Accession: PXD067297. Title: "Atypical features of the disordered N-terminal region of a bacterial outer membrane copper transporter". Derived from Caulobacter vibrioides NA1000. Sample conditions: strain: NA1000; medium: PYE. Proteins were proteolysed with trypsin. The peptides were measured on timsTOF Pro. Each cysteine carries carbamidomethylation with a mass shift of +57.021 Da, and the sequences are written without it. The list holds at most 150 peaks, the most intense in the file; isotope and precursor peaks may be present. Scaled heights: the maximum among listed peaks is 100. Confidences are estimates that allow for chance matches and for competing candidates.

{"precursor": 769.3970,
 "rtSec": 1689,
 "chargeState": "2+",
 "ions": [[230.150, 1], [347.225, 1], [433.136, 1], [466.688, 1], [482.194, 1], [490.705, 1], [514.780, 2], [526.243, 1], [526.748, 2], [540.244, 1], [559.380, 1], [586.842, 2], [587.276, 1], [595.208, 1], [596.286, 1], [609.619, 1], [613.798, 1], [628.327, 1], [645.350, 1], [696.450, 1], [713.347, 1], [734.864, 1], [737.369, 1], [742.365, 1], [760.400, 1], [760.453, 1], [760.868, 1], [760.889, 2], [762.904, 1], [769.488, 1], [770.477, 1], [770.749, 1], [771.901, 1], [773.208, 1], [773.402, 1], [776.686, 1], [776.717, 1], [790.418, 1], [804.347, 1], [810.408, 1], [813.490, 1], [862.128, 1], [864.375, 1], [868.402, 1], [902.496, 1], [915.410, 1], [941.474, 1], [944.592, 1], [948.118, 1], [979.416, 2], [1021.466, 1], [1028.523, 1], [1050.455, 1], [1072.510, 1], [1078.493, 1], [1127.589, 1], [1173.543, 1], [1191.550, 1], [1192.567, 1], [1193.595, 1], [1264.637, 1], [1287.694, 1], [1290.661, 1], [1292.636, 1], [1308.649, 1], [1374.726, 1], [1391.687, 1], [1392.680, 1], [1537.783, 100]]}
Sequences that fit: {"YSDNDLRDVIVTK": "toss-up"}
Measured neutral mass: 1536.779 Da
Annotated peaks: [(347.225, "y(3)"), (559.380, "y(5)"), (586.842, "y(10)^2"), (1287.694, "y(11)"), (1374.726, "y(12)"), (595.208, "b(5)"), (864.375, "b(7)"), (979.416, "b(8)"), (1078.493, "b(9)"), (1191.550, "b(10)"), (596.286, "b(10)^2"), (1391.687, "b(12)"), (230.150, "y(2)-H2O"), (813.490, "y(7)-NH3"), (1173.543, "b(10)-H2O"), (587.276, "b(10)-H2O^2"), (760.400, "p-H2O^2"), (760.889, "p-NH3^2"), (1537.783, "p"), (1392.680, "b(12) isotope")]